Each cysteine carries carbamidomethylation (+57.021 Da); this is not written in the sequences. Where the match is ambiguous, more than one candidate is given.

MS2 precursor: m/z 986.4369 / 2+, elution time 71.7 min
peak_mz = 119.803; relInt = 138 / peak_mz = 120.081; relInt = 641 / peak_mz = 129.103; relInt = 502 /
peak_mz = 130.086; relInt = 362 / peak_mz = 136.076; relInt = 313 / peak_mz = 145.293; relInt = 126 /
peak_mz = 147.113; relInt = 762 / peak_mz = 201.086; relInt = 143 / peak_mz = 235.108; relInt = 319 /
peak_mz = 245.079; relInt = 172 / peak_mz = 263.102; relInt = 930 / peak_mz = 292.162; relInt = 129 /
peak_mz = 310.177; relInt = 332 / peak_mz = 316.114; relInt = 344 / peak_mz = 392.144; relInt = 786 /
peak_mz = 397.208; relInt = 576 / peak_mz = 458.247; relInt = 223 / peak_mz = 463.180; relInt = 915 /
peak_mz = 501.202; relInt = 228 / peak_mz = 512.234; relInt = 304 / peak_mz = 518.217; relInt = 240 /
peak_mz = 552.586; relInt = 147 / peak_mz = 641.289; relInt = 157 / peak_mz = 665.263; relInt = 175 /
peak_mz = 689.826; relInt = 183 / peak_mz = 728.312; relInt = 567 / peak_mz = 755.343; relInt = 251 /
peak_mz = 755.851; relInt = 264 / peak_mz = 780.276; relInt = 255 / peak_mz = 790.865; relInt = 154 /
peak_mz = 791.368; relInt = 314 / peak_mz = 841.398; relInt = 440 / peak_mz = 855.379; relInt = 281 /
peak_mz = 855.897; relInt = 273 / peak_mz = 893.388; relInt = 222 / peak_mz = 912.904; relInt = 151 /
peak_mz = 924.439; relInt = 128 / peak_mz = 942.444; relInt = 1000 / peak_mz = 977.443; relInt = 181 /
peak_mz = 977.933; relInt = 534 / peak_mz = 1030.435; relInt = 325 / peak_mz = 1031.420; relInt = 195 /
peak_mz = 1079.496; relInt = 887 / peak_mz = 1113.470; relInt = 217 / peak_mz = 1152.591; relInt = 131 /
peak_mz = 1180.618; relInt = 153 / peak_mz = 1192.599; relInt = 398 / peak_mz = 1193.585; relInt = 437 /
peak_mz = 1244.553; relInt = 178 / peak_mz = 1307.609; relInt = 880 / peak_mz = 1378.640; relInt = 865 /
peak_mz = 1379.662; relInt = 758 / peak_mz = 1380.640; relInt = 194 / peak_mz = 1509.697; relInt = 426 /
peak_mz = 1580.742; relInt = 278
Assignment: FDEAMADLHTLSEDSYK [99%]
Modified residues: none
Monoisotopic mass: 1970.8568 Da
Precursor mass error: +1.3 ppm
Matched intensity: 82%
Cleavages seen: 16 of 16
From protein: 14-3-3 protein sigma (SFN, P31947)
Protein positions: 198-214
Fragment annotation:
120.081,immonium F
129.103,y1-H2O
130.086,y1-NH3
136.076,immonium Y
147.113,y1
201.086,int. EA
235.108,a2
245.079,int. DE
263.102,b2
310.177,y2
316.114,int. DEA
392.144,b3
397.208,y3
463.180,b4
512.234,y4
641.289,y5
665.263,b6
689.826,y12²⁺
728.312,y6
755.343,y13²⁺
755.851,y13²⁺+i
780.276,b7
790.865,y14²⁺
841.398,y7
855.379,y15²⁺
893.388,b8
912.904,y16²⁺
924.439,y8-H2O
942.444,y8
977.443,precursor-H2O²⁺
977.933,precursor-NH3²⁺
1030.435,b9
1079.496,y9
1113.470,b10-H2O
1192.599,y10
1244.553,b11
1307.609,y11
1378.640,y12
1509.697,y13
1580.742,y14

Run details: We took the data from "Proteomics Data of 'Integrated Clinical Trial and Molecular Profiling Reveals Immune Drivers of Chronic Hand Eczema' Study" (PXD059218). The origin of the sample is Homo sapiens. Recorded for this sample: material: skin. The digestion used trypsin. For these measurements the instrument was Orbitrap Exploris 480 and fragmentation was done by HCD.